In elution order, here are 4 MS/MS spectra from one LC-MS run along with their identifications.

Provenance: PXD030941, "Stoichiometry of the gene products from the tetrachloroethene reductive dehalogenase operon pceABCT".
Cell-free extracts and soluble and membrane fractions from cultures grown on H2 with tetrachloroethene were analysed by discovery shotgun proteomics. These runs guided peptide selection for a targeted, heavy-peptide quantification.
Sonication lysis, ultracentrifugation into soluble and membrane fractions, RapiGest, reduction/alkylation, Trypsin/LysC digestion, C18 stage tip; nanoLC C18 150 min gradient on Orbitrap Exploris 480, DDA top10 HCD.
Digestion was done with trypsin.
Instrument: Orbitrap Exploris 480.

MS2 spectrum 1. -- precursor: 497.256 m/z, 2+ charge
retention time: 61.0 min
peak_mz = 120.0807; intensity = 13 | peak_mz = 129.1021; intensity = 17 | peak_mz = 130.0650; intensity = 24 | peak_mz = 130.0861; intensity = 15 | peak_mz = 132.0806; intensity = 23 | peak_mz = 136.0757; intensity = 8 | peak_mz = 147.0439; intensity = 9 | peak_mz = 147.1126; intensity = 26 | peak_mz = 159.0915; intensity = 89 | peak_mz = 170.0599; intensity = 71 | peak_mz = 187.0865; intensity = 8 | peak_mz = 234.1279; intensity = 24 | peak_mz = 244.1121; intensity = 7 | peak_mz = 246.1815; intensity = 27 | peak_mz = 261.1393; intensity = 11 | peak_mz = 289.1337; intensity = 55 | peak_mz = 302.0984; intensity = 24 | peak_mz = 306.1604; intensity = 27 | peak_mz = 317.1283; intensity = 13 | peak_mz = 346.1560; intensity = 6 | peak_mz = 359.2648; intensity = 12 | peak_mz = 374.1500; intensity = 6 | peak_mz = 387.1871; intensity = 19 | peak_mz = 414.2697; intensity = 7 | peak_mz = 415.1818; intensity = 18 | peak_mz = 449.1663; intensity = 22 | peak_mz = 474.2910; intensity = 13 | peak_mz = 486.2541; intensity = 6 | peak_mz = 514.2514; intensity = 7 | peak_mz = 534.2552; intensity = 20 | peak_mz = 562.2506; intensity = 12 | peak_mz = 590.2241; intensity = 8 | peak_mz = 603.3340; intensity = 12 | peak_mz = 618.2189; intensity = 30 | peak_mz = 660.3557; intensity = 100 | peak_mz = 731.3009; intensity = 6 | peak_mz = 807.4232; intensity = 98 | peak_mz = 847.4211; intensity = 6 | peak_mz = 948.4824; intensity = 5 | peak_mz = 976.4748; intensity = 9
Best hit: WFGEDIVK
Probability correct: 0.99
Annotation:
peak_mz = 120.0807; intensity = 13; annotation = immonium F | peak_mz = 129.1021; intensity = 17; annotation = y1-H2O | peak_mz = 130.0650; intensity = 24; annotation = none | peak_mz = 130.0861; intensity = 15; annotation = y1-NH3 | peak_mz = 132.0806; intensity = 23; annotation = none | peak_mz = 136.0757; intensity = 8; annotation = none | peak_mz = 147.0439; intensity = 9; annotation = none | peak_mz = 147.1126; intensity = 26; annotation = y1 | peak_mz = 159.0915; intensity = 89; annotation = immonium W | peak_mz = 170.0599; intensity = 71; annotation = none | peak_mz = 187.0865; intensity = 8; annotation = none | peak_mz = 234.1279; intensity = 24; annotation = none | peak_mz = 244.1121; intensity = 7; annotation = none | peak_mz = 246.1815; intensity = 27; annotation = y2 | peak_mz = 261.1393; intensity = 11; annotation = none | peak_mz = 289.1337; intensity = 55; annotation = none | peak_mz = 302.0984; intensity = 24; annotation = int. GED | peak_mz = 306.1604; intensity = 27; annotation = a2 | peak_mz = 317.1283; intensity = 13; annotation = none | peak_mz = 346.1560; intensity = 6; annotation = none | peak_mz = 359.2648; intensity = 12; annotation = y3 | peak_mz = 374.1500; intensity = 6; annotation = none | peak_mz = 387.1871; intensity = 19; annotation = none | peak_mz = 414.2697; intensity = 7; annotation = none | peak_mz = 415.1818; intensity = 18; annotation = int. GEDI | peak_mz = 449.1663; intensity = 22; annotation = int. FGED | peak_mz = 474.2910; intensity = 13; annotation = y4 | peak_mz = 486.2541; intensity = 6; annotation = none | peak_mz = 514.2514; intensity = 7; annotation = none | peak_mz = 534.2552; intensity = 20; annotation = none | peak_mz = 562.2506; intensity = 12; annotation = none | peak_mz = 590.2241; intensity = 8; annotation = none | peak_mz = 603.3340; intensity = 12; annotation = y5 | peak_mz = 618.2189; intensity = 30; annotation = none | peak_mz = 660.3557; intensity = 100; annotation = y6 | peak_mz = 731.3009; intensity = 6; annotation = none | peak_mz = 807.4232; intensity = 98; annotation = y7 | peak_mz = 847.4211; intensity = 6; annotation = none | peak_mz = 948.4824; intensity = 5; annotation = none | peak_mz = 976.4748; intensity = 9; annotation = none

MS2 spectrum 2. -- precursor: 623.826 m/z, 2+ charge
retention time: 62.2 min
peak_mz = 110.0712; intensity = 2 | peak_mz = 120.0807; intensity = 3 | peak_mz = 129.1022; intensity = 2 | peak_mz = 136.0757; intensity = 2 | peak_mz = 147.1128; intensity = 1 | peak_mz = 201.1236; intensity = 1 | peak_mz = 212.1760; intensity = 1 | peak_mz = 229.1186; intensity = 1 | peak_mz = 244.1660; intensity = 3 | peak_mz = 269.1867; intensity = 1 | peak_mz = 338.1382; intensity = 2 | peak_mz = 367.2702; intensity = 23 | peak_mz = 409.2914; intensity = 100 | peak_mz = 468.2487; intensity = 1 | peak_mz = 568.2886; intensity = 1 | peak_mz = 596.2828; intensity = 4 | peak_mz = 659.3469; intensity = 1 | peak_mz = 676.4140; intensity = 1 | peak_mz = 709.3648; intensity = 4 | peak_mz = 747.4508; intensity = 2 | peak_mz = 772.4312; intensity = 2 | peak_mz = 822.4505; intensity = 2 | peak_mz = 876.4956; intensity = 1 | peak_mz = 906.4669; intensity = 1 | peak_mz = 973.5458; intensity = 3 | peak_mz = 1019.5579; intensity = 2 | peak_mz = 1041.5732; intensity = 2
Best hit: GTDPEALQFLR
Probability correct: 0.90
Annotation:
peak_mz = 110.0712; intensity = 2; annotation = none | peak_mz = 120.0807; intensity = 3; annotation = immonium F | peak_mz = 129.1022; intensity = 2; annotation = none | peak_mz = 136.0757; intensity = 2; annotation = none | peak_mz = 147.1128; intensity = 1; annotation = none | peak_mz = 201.1236; intensity = 1; annotation = none | peak_mz = 212.1760; intensity = 1; annotation = none | peak_mz = 229.1186; intensity = 1; annotation = none | peak_mz = 244.1660; intensity = 3; annotation = none | peak_mz = 269.1867; intensity = 1; annotation = none | peak_mz = 338.1382; intensity = 2; annotation = none | peak_mz = 367.2702; intensity = 23; annotation = none | peak_mz = 409.2914; intensity = 100; annotation = none | peak_mz = 468.2487; intensity = 1; annotation = none | peak_mz = 568.2886; intensity = 1; annotation = none | peak_mz = 596.2828; intensity = 4; annotation = none | peak_mz = 659.3469; intensity = 1; annotation = none | peak_mz = 676.4140; intensity = 1; annotation = y5 | peak_mz = 709.3648; intensity = 4; annotation = none | peak_mz = 747.4508; intensity = 2; annotation = y6 | peak_mz = 772.4312; intensity = 2; annotation = none | peak_mz = 822.4505; intensity = 2; annotation = none | peak_mz = 876.4956; intensity = 1; annotation = y7 | peak_mz = 906.4669; intensity = 1; annotation = none | peak_mz = 973.5458; intensity = 3; annotation = y8 | peak_mz = 1019.5579; intensity = 2; annotation = none | peak_mz = 1041.5732; intensity = 2; annotation = none

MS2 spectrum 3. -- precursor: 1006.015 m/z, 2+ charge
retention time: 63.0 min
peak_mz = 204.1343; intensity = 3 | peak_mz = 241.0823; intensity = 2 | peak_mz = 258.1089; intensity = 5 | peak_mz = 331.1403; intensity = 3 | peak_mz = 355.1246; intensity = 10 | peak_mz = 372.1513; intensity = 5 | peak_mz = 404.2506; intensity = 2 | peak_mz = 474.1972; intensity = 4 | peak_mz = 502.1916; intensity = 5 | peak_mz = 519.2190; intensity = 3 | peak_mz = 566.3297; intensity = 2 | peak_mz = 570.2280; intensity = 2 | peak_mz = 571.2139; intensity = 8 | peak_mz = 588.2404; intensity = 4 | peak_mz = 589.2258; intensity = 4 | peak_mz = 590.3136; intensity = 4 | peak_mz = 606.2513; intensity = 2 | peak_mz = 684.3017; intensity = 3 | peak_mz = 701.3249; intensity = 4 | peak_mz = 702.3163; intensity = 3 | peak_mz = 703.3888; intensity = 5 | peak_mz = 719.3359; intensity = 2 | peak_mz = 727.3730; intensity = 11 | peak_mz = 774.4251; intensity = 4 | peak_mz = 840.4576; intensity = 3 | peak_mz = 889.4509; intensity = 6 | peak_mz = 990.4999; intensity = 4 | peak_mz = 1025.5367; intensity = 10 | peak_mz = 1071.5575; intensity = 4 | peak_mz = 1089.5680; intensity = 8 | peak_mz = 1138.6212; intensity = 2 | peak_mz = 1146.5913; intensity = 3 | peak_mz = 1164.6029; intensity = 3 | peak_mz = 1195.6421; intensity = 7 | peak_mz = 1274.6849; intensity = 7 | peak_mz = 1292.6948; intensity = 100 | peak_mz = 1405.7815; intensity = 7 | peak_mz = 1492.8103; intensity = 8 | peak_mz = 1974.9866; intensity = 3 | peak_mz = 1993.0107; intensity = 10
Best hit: QENFSLPGLGQIHADTVGK
Probability correct: 0.99
Annotation:
peak_mz = 204.1343; intensity = 3; annotation = y2 | peak_mz = 241.0823; intensity = 2; annotation = b2-NH3 | peak_mz = 258.1089; intensity = 5; annotation = b2 | peak_mz = 331.1403; intensity = 3; annotation = none | peak_mz = 355.1246; intensity = 10; annotation = b3-NH3 | peak_mz = 372.1513; intensity = 5; annotation = b3 | peak_mz = 404.2506; intensity = 2; annotation = y4 | peak_mz = 474.1972; intensity = 4; annotation = none | peak_mz = 502.1916; intensity = 5; annotation = b4-NH3 | peak_mz = 519.2190; intensity = 3; annotation = b4 | peak_mz = 566.3297; intensity = 2; annotation = int. PGLGQI | peak_mz = 570.2280; intensity = 2; annotation = none | peak_mz = 571.2139; intensity = 8; annotation = none | peak_mz = 588.2404; intensity = 4; annotation = b5-H2O | peak_mz = 589.2258; intensity = 4; annotation = b5-NH3 | peak_mz = 590.3136; intensity = 4; annotation = y6 | peak_mz = 606.2513; intensity = 2; annotation = b5 | peak_mz = 684.3017; intensity = 3; annotation = none | peak_mz = 701.3249; intensity = 4; annotation = b6-H2O | peak_mz = 702.3163; intensity = 3; annotation = none | peak_mz = 703.3888; intensity = 5; annotation = y14++ | peak_mz = 719.3359; intensity = 2; annotation = b6 | peak_mz = 727.3730; intensity = 11; annotation = y7 | peak_mz = 774.4251; intensity = 4; annotation = none | peak_mz = 840.4576; intensity = 3; annotation = y8 | peak_mz = 889.4509; intensity = 6; annotation = none | peak_mz = 990.4999; intensity = 4; annotation = none | peak_mz = 1025.5367; intensity = 10; annotation = y10 | peak_mz = 1071.5575; intensity = 4; annotation = none | peak_mz = 1089.5680; intensity = 8; annotation = none | peak_mz = 1138.6212; intensity = 2; annotation = y11 | peak_mz = 1146.5913; intensity = 3; annotation = none | peak_mz = 1164.6029; intensity = 3; annotation = none | peak_mz = 1195.6421; intensity = 7; annotation = y12 | peak_mz = 1274.6849; intensity = 7; annotation = y13-H2O | peak_mz = 1292.6948; intensity = 100; annotation = y13 | peak_mz = 1405.7815; intensity = 7; annotation = y14 | peak_mz = 1492.8103; intensity = 8; annotation = y15 | peak_mz = 1974.9866; intensity = 3; annotation = none | peak_mz = 1993.0107; intensity = 10; annotation = none

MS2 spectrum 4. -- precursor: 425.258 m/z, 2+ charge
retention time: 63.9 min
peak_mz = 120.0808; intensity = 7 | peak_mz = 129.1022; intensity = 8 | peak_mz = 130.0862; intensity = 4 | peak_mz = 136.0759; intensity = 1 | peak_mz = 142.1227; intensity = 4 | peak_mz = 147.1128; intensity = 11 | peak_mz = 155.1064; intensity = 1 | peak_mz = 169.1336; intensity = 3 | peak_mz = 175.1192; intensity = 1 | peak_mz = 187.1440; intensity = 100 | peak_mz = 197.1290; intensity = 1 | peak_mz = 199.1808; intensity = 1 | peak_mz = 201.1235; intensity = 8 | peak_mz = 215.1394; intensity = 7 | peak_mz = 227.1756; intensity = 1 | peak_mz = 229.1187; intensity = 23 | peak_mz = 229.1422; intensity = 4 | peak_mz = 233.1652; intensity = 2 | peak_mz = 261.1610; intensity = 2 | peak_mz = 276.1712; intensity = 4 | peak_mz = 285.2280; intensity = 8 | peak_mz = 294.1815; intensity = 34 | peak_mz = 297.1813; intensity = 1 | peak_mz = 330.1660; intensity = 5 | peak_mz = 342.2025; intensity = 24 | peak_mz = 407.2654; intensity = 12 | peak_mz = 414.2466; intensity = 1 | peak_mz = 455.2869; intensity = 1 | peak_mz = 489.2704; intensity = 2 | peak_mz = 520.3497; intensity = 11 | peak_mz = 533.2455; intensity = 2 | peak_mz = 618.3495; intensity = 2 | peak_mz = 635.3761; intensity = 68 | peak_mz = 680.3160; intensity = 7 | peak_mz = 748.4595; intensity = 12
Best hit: TIDLLFK
Probability correct: 0.99
Annotation:
peak_mz = 120.0808; intensity = 7; annotation = immonium F | peak_mz = 129.1022; intensity = 8; annotation = y1-H2O | peak_mz = 130.0862; intensity = 4; annotation = y1-NH3 | peak_mz = 136.0759; intensity = 1; annotation = none | peak_mz = 142.1227; intensity = 4; annotation = none | peak_mz = 147.1128; intensity = 11; annotation = y1 | peak_mz = 155.1064; intensity = 1; annotation = none | peak_mz = 169.1336; intensity = 3; annotation = none | peak_mz = 175.1192; intensity = 1; annotation = none | peak_mz = 187.1440; intensity = 100; annotation = a2 | peak_mz = 197.1290; intensity = 1; annotation = b2-H2O | peak_mz = 199.1808; intensity = 1; annotation = int. LL-CO | peak_mz = 201.1235; intensity = 8; annotation = int. ID-CO | peak_mz = 215.1394; intensity = 7; annotation = b2 | peak_mz = 227.1756; intensity = 1; annotation = int. LL | peak_mz = 229.1187; intensity = 23; annotation = int. ID | peak_mz = 229.1422; intensity = 4; annotation = none | peak_mz = 233.1652; intensity = 2; annotation = int. LF-CO | peak_mz = 261.1610; intensity = 2; annotation = int. LF | peak_mz = 276.1712; intensity = 4; annotation = y2-H2O | peak_mz = 285.2280; intensity = 8; annotation = none | peak_mz = 294.1815; intensity = 34; annotation = y2 | peak_mz = 297.1813; intensity = 1; annotation = none | peak_mz = 330.1660; intensity = 5; annotation = b3 | peak_mz = 342.2025; intensity = 24; annotation = int. IDL | peak_mz = 407.2654; intensity = 12; annotation = y3 | peak_mz = 414.2466; intensity = 1; annotation = none | peak_mz = 455.2869; intensity = 1; annotation = int. IDLL | peak_mz = 489.2704; intensity = 2; annotation = int. DLLF | peak_mz = 520.3497; intensity = 11; annotation = y4 | peak_mz = 533.2455; intensity = 2; annotation = none | peak_mz = 618.3495; intensity = 2; annotation = y5-NH3 | peak_mz = 635.3761; intensity = 68; annotation = y5 | peak_mz = 680.3160; intensity = 7; annotation = none | peak_mz = 748.4595; intensity = 12; annotation = y6